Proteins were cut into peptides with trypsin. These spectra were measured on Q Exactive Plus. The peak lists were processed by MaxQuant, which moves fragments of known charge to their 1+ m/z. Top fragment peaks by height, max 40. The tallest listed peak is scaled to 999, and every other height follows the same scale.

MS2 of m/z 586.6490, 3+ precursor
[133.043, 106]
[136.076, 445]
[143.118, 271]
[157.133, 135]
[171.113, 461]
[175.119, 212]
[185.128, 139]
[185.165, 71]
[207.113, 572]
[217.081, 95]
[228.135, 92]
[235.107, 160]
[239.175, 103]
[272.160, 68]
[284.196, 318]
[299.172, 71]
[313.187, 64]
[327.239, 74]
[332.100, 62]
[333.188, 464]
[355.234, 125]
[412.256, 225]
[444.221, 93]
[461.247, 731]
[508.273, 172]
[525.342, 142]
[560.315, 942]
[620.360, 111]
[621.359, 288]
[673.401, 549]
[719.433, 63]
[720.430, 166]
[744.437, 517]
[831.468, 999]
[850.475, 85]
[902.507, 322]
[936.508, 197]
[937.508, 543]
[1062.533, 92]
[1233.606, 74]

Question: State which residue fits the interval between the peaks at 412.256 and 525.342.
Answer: Difference 113.086, in line with leucine or isoleucine (L/I) (residue mass 113.084).

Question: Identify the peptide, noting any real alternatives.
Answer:
1. VAIAGIGNC(cam)ASALVQGTR - 99%

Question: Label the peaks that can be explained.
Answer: 133.043 is imm(C(cam)); 143.118 is a_2; 157.133 is internal AI-CO; 171.113 is b_2; 175.119 is y_1; 185.128 is internal AI; 228.135 is internal VQ; 272.160 is internal SAL; 284.196 is b_3; 299.172 is internal AGIG; 313.187 is internal AIAG; 327.239 is a_4; 332.100 is internal GNC(cam); 333.188 is y_3; 355.234 is b_4; 412.256 is b_5; 444.221 is y_4-NH3; 461.247 is y_4; 525.342 is b_6; 560.315 is y_5; 673.401 is y_6; 744.437 is y_7; 831.468 is y_8; 902.507 is y_9; 1062.533 is y_10; 1233.606 is y_12

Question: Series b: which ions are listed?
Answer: b2, b3, b4, b5 and b6.

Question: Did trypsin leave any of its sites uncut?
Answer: No missed sites.

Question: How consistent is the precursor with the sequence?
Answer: The calculated m/z equals 586.6491; accordingly, the error equals -0.1 ppm.